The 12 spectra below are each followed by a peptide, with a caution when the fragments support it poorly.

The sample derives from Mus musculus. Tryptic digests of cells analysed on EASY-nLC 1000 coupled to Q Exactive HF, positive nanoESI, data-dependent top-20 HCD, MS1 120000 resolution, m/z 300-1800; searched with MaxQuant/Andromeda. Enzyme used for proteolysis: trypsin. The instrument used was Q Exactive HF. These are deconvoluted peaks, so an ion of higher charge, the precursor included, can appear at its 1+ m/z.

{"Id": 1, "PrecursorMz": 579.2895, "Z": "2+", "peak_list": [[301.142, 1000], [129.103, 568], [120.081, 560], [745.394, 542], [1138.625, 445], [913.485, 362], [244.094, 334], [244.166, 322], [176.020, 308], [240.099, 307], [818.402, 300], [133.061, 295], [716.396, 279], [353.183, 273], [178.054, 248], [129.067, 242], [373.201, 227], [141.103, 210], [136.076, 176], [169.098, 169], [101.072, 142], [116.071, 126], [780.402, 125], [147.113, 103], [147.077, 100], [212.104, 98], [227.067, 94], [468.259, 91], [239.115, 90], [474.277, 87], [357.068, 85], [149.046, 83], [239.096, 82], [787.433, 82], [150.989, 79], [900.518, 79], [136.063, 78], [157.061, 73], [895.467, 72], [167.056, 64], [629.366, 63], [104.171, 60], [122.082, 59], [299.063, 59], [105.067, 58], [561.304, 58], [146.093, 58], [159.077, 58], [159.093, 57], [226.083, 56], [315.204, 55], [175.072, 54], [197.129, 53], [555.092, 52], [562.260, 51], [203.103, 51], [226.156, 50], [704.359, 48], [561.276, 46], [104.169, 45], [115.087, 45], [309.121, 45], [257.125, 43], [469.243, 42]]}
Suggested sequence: DQPAPSSPMVK as its M+1 isotope (99%)
Interpreted peaks: 147.11 (y1 +K), 474.28 (y4 +PMV), 561.30 (y5 +S), 745.39 (y7 +PS), 373.20 (y7^2), 913.49 (y9 +PA), 244.09 (b2 +DQ), 129.10 (y1-H2O), 895.47 (y9-H2O), 226.08 (b2-H2O), 227.07 (b2-NH3), 101.07 (imm(Q))

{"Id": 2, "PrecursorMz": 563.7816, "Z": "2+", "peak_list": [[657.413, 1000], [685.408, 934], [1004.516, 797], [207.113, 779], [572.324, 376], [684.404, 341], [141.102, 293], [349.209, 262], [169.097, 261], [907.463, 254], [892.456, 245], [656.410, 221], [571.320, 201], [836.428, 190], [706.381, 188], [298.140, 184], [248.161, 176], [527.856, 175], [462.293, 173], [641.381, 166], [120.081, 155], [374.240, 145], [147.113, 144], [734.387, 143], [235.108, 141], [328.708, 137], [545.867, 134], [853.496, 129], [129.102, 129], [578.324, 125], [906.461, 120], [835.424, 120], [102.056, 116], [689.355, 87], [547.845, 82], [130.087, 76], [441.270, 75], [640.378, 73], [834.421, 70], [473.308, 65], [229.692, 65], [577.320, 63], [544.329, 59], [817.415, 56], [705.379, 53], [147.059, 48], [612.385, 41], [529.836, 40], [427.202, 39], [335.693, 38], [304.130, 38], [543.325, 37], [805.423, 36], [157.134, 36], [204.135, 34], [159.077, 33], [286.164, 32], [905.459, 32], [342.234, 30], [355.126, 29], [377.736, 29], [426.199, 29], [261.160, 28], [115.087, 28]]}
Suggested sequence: SFSAC(pam)SVGLGK (75%)
Interpreted peaks: 147.11 (y1 +K), 204.14 (y2 +G), 374.24 (y4 +GL), 473.31 (y5 +V), 734.39 (y7 +C(pam)S), 805.42 (y8 +A), 892.46 (y9 +S), 235.11 (b2 +SF), 129.10 (y1-H2O), 130.09 (y1-NH3), 304.13 (b3-H2O), 207.11 (a2), 120.08 (imm(F))

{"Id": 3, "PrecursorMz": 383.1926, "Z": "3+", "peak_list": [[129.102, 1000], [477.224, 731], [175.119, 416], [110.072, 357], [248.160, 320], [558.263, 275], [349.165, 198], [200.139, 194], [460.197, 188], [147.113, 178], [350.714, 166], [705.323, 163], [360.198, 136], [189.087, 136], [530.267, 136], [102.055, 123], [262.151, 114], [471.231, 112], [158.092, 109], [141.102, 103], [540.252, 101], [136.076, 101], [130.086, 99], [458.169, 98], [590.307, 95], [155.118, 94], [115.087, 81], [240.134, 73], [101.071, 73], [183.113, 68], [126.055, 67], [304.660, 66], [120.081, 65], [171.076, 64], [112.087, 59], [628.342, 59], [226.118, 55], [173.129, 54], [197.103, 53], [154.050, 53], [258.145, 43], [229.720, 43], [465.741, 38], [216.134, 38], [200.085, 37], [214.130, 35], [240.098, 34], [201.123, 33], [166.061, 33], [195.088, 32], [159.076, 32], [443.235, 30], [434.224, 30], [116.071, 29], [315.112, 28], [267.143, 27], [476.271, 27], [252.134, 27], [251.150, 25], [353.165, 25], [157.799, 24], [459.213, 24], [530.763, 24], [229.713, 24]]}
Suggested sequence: GREQSLQC(pam)R (90%)
Interpreted peaks: 175.12 (y1 +R), 349.17 (y2 +C(pam)), 477.22 (y3 +Q), 590.31 (y4 +L), 214.13 (b2 +GR), 471.23 (b4 +EQ), 558.26 (b5 +S), 158.09 (y1-NH3), 460.20 (y3-NH3), 459.21 (y7-NH3^2), 197.10 (b2-NH3), 540.25 (b5-H2O), 443.24 (a4), 530.27 (a5), 101.07 (imm(Q)), 102.06 (imm(E)), 112.09 (imm(R-NH3))

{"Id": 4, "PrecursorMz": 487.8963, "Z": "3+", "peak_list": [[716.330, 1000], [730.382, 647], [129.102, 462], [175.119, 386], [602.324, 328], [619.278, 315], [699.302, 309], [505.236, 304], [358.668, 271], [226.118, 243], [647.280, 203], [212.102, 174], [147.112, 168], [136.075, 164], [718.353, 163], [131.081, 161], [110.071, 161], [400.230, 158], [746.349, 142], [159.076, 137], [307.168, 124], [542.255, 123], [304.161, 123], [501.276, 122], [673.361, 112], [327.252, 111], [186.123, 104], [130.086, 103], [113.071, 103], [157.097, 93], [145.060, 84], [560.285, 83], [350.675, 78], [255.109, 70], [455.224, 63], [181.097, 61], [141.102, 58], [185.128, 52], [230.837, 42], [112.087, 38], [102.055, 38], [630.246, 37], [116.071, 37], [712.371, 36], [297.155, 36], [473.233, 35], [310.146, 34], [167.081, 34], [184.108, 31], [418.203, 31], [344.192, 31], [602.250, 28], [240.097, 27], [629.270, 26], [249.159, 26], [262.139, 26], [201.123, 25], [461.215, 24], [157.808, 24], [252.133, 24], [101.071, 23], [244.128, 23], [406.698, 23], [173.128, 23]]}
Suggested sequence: GTGKE(me)C(cam)VPNSNER (80%); GTGK(me)EC(cam)VPNSNER (10%)
The doubt is over which residue is modified.
Interpreted peaks for the first candidate: 175.12 (y1 +R), 304.16 (y2 +E), 418.20 (y3 +N), 505.24 (y4 +S), 619.28 (y5 +N), 310.15 (y5^2), 716.33 (y6 +P), 358.67 (y6^2), 159.08 (b2 +GT), 344.19 (b4 +GK), 244.13 (b5^2 +E(me)), 647.28 (b6 +C(cam)), 746.35 (b7 +V), 602.25 (y5-NH3), 699.30 (y6-NH3), 629.27 (b6-H2O), 131.08 (a2), 718.35 (a7), 184.11 (internal PN-CO), 186.12 (internal GK), 212.10 (internal PN), 102.06 (imm(E)), 112.09 (imm(R-NH3))

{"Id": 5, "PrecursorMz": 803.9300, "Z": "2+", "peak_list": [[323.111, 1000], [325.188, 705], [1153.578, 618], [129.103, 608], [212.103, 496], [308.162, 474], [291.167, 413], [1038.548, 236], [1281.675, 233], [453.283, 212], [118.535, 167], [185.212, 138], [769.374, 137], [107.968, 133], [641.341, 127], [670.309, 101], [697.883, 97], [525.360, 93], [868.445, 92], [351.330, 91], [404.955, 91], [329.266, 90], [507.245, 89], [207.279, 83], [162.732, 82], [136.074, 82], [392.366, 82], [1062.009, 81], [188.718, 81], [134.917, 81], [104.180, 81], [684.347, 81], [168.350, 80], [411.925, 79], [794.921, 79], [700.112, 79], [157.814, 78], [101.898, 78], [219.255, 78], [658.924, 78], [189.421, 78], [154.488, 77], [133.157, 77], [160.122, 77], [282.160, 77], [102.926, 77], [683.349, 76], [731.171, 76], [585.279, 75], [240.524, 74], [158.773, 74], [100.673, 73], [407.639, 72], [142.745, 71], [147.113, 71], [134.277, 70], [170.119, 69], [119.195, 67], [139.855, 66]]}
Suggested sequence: NPLKN(deam)GIVVYTDGSK as its M+1 isotope (90%)
Interpreted peaks: 147.11 (y1 +K), 291.17 (y3 +GS), 507.25 (y5 +TD), 670.31 (y6 +Y), 769.37 (y7 +V), 868.45 (y8 +V), 1038.55 (y10 +GI), 1153.58 (y11 +N(deam)), 1281.68 (y12 +K), 641.34 (y12^2), 697.88 (y13^2 +L), 212.10 (b2 +NP), 325.19 (b3 +L), 453.28 (b4 +K), 129.10 (y1-H2O), 308.16 (b3-NH3), 794.92 (prec-NH3^2)

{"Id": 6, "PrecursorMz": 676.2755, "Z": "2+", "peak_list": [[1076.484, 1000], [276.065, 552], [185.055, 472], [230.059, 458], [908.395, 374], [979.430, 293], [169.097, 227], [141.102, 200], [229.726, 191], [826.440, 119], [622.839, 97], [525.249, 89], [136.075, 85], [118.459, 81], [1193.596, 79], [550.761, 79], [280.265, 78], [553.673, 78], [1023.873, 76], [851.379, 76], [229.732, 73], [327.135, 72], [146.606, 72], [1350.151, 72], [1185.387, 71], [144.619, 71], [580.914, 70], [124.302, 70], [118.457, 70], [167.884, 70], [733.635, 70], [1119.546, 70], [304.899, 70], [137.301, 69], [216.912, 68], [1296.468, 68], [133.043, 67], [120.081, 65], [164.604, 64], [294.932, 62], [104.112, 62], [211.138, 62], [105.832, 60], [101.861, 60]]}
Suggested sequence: C(cam)DPAGYYC(pam)GFK (70%)
Interpreted peaks: 525.25 (y4), 851.38 (y6 +YY), 908.40 (y7 +G), 979.43 (y8 +A), 1076.48 (y9 +P), 276.07 (b2 +C(cam)D), 133.04 (a1), 141.10 (internal PA-CO), 169.10 (internal PA), 327.14 (internal YY), 120.08 (imm(F)), 136.08 (imm(Y))

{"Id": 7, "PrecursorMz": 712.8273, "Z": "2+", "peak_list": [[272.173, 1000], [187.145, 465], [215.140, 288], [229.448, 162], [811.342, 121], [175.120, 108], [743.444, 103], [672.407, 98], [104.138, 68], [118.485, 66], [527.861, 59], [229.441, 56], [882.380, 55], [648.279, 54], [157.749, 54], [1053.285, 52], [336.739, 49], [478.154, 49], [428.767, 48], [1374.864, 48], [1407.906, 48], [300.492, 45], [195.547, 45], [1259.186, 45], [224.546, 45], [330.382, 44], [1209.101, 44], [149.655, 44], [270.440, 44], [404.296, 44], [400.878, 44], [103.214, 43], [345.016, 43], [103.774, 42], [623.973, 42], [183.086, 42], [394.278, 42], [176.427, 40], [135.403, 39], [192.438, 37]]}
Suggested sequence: unidentified

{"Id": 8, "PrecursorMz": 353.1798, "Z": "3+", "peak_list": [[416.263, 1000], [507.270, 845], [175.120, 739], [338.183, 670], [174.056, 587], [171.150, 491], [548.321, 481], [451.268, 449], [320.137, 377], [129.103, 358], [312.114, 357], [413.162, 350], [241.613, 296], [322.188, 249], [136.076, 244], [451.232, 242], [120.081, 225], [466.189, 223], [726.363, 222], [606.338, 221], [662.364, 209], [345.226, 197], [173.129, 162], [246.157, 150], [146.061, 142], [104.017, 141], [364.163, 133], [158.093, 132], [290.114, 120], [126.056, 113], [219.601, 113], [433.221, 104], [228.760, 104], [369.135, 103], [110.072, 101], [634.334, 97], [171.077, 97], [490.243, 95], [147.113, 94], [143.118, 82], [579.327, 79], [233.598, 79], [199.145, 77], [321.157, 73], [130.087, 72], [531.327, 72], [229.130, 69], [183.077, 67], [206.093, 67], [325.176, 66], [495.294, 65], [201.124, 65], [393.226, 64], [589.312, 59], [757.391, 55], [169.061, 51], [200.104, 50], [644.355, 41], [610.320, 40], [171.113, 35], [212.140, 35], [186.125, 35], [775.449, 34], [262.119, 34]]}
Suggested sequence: C(pam)HTPPLYR (70%)
Interpreted peaks: 175.12 (y1 +R), 338.18 (y2 +Y), 451.27 (y3 +L), 548.32 (y4 +P), 312.11 (b2 +C(pam)H), 413.16 (b3 +T), 158.09 (y1-NH3), 321.16 (y2-NH3), 433.22 (internal HTPP), 110.07 (imm(H)), 136.08 (imm(Y))

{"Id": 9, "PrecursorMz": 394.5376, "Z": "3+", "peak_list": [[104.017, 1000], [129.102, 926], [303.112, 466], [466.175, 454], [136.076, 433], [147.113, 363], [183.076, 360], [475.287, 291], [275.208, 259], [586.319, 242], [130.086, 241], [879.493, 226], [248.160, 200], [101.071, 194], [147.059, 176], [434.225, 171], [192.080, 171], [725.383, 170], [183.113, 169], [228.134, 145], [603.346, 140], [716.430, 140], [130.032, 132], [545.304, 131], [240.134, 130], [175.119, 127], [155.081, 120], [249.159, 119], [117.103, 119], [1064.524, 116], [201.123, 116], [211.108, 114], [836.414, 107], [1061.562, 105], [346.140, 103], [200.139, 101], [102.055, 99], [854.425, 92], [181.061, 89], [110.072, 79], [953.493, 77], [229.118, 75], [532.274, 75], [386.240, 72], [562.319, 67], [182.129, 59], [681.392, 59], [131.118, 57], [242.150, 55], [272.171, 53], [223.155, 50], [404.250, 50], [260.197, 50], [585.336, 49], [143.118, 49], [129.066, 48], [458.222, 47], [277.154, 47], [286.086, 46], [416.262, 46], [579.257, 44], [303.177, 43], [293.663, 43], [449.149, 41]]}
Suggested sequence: C(pam)QYLQAEKK (70%)
Interpreted peaks: 147.11 (y1 +K), 275.21 (y2 +K), 404.25 (y3 +E), 475.29 (y4 +A), 603.35 (y5 +Q), 716.43 (y6 +L), 879.49 (y7 +Y), 303.11 (b2 +C(pam)Q), 466.18 (b3 +Y), 579.26 (b4 +L), 129.10 (y1-H2O), 130.09 (y1-NH3), 386.24 (y3-H2O), 585.34 (y5-H2O), 586.32 (y5-NH3), 293.66 (y5-NH3^2), 286.09 (b2-NH3), 449.15 (b3-NH3), 147.06 (a1), 101.07 (imm(Q)), 102.06 (imm(E)), 136.08 (imm(Y))

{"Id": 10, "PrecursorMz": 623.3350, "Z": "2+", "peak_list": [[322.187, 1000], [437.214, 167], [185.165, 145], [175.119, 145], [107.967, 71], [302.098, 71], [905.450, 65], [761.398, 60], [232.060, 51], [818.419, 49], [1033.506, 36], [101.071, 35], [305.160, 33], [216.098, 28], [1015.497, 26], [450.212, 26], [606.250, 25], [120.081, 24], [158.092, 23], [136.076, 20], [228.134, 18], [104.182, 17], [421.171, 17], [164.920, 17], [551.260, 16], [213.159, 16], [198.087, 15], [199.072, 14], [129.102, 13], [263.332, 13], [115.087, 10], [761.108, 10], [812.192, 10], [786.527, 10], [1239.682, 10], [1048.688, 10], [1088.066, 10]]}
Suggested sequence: LVQSGPLTTC(pam)R (75%)
Interpreted peaks: 175.12 (y1 +R), 450.21 (y3 +TC(pam)), 551.26 (y4 +T), 761.40 (y6 +PL), 818.42 (y7 +G), 905.45 (y8 +S), 1033.51 (y9 +Q), 213.16 (b2 +LV), 158.09 (y1-NH3), 1015.50 (y9-H2O), 185.17 (a2), 101.07 (imm(Q))

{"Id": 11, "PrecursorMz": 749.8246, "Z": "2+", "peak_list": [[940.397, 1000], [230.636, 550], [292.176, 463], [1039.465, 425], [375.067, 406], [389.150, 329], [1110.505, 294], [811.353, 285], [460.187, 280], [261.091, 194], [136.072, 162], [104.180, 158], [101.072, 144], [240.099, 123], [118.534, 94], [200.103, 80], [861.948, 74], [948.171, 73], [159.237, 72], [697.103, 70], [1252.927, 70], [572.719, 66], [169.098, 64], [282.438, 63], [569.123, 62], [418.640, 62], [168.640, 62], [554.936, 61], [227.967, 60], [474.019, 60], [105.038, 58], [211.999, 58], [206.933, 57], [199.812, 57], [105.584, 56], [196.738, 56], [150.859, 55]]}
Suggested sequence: MEQAVENFNC(cam)SR(me) (35%)
Interpreted peaks: 811.35 (y6), 940.40 (y7 +E), 1039.47 (y8 +V), 1110.51 (y9 +A), 261.09 (b2 +ME), 389.15 (b3 +Q), 460.19 (b4 +A), 200.10 (internal QA), 101.07 (imm(Q))

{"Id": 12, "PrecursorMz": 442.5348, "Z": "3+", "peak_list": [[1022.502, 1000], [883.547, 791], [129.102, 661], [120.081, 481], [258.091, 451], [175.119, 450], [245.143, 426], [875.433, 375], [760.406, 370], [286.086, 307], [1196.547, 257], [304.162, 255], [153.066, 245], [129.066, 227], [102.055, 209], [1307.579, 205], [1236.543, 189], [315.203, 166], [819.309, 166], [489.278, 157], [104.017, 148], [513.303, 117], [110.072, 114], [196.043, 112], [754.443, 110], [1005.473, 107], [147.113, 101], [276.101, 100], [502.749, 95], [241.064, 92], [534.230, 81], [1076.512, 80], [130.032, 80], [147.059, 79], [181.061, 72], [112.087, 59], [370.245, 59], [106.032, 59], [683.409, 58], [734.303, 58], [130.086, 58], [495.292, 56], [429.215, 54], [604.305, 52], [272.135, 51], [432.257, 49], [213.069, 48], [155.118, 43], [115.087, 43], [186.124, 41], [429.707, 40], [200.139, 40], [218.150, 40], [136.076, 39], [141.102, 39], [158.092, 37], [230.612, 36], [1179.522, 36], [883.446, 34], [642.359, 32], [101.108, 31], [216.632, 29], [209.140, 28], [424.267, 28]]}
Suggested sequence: EC(pam)FDRDGKER (90%)
Interpreted peaks: 175.12 (y1 +R), 304.16 (y2 +E), 432.26 (y3 +K), 216.63 (y3^2), 489.28 (y4 +G), 245.14 (y4^2), 604.31 (y5 +D), 760.41 (y6 +R), 875.43 (y7 +D), 1022.50 (y8 +F), 1196.55 (y9 +C(pam)), 158.09 (y1-NH3), 429.22 (y7-H2O^2), 429.71 (y7-NH3^2), 1005.47 (y8-NH3), 502.75 (y8-H2O^2), 1179.52 (y9-NH3), 286.09 (b2-H2O), 819.31 (b6-H2O), 102.06 (a1), 276.10 (a2), 186.12 (internal GK), 272.14 (internal DR), 534.23 (internal FDRD), 101.11 (imm(K)), 112.09 (imm(R-NH3)), 120.08 (imm(F))